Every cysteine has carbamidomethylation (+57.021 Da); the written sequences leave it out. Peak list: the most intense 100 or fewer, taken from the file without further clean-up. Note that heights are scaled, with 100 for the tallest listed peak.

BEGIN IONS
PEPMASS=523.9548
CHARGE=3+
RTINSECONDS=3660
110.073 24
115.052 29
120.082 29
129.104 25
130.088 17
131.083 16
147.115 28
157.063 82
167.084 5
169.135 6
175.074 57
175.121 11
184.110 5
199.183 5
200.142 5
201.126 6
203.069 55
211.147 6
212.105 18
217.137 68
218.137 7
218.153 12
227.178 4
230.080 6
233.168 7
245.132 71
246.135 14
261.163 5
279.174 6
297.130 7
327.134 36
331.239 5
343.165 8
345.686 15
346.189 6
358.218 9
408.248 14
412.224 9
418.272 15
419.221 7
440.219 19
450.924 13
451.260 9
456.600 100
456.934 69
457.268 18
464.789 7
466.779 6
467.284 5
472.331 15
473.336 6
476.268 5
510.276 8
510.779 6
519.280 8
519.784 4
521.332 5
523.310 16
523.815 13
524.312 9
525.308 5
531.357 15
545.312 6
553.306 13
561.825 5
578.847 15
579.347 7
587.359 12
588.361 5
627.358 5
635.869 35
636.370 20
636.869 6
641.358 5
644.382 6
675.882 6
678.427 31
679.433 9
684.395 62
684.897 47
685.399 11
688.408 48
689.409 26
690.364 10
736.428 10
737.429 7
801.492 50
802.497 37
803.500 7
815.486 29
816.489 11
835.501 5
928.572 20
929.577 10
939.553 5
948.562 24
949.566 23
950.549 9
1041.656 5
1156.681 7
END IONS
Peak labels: 147.115 [y1], 218.153 [y2], 331.239 [y3], 418.272 [y4], 531.357 [y5], 678.427 [y6], 815.486 [y7], 408.248 [y7^2], 928.572 [y8], 464.789 [y8^2], 1041.656 [y9], 521.332 [y9^2], 1156.681 [y10], 578.847 [y10^2], 635.869 [y11^2], 684.395 [y12^2], 456.600 [y12^3], 203.069 [b2], 129.104 [y1-18], 130.088 [y1-17], 200.142 [y2-18], 201.126 [y2-17], 627.358 [y11-17^2], 675.882 [y12-17^2], 175.074 [a2], 327.134 [int. DPN], 343.165 [int. NDI], 440.219 [int. PNDI], 553.306 [int. PNDIL], 690.364 [int. PNDILH], 110.073 [Imm-H], 120.082 [Imm-F], 456.934 [y12^3 M+1], 457.268 [y12^3 M+2], 579.347 [y10^2 M+1], 636.370 [y11^2 M+1], 636.869 [y11^2 M+2], 679.433 [y6 M+1], 684.897 [y12^2 M+1], 685.399 [y12^2 M+2], 816.489 [y7 M+1], 929.577 [y8 M+1]
Best match: SDPNDILHFLSLAK - 0.99
Modifications: none | Molecular formula: C71H112N18O22 | Precursor error: +14.4 ppm | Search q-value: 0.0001 | Species: Carnobacterium maltaromaticum | Neutral mass: 1568.843 Da | Order not shown by the fragments: S1-D2
Another precursor seems to contribute: PFITDILAR (2+, m/z 523.31): 175.121 [y1], 245.132 [b2], 358.218 [b3], 472.331 [y4], 587.359 [y5], 688.408 [y6], 801.492 [y7], 948.562 [y8]

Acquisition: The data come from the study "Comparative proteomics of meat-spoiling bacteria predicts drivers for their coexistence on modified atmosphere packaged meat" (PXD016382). Conditions of this sample: material: bacterial cells; medium: meat simulation medium; time: exponential growth phase. The proteins were cleaved with trypsin. Instrument: Q Exactive HF-X, HCD.